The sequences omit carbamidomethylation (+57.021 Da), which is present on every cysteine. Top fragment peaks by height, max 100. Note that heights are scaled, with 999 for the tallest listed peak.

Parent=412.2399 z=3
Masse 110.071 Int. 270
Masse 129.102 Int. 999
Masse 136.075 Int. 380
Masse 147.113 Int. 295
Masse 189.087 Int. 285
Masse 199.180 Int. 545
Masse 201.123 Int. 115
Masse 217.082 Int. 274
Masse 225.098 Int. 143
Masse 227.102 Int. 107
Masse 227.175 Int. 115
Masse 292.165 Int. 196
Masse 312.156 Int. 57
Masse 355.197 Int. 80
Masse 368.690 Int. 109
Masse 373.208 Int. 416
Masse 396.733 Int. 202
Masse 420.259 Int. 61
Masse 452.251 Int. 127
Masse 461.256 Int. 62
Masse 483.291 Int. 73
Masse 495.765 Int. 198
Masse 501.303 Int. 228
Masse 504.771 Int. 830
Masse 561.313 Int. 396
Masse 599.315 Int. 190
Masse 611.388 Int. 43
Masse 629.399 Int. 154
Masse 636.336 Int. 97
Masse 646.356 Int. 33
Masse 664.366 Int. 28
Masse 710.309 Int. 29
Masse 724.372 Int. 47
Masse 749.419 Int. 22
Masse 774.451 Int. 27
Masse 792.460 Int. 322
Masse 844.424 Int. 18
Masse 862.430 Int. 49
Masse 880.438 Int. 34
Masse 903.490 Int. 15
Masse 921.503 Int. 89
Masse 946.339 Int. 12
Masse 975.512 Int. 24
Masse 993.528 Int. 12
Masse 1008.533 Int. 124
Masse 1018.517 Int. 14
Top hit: LLSEYKKPEK (confidence 0.99)
Formula: C57H95N13O17; Calculated monoisotopic mass: 1233.6969 Da; Explained intensity: 85%; Bonds covered: 8 of 9; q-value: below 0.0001; Taxon: Homo sapiens; Residues the ladder does not order: P8-E9
Ion assignments:
y1-H2O+: 129.10
imm(Y): 136.08
y1+: 147.11
int SE-CO: 189.09
a2+: 199.18
int LS: 201.12
int SE: 217.08
int PE: 227.10
b2+: 227.18
int YK: 292.17
y3-H2O+: 355.20
y3+: 373.21
y6++: 396.73
int YKK: 420.26
y7-H2O++: 452.25
y7++: 461.26
y4-H2O+: 483.29
y8-H2O++: 495.77
y4+: 501.30
y8++: 504.77
y9++: 561.31
y5-H2O+: 611.39
y5+: 629.40
y6-H2O+: 774.45
y6+: 792.46
y7-H2O+: 903.49
y7+: 921.50
y8+: 1008.53

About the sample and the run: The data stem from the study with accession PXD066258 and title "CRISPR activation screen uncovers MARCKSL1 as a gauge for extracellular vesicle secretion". organism=Homo sapiens. Cleavage enzyme: trypsin. How were the ions fragmented? By HCD.